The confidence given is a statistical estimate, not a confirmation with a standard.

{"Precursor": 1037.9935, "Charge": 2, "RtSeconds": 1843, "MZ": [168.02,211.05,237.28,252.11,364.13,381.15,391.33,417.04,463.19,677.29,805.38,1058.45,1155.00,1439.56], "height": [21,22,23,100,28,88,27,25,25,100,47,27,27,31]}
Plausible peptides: {"NHEVEANTYVLKPGDQFGG": "good"}
Mods: none
Precursor error: -1.5 ppm
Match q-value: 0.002
Protein's organism: Flavobacterium johnsoniae
Stretches of unproven order: N1-H2, V4-Y9, V10-L11, P13-G19
Peak identities: {"y7": 677.29, "b2": 252.11, "b3": 381.15, "y8": 805.38, "b3-NH3": 364.13, "b9": 1058.45, "b4-NH3": 463.19}

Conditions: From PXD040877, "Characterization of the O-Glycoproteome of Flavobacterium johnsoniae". Species sampled: Flavobacterium johnsoniae UW101. Proteins were proteolysed with trypsin. Tandem mass spectra were obtained on Orbitrap Fusion Lumos.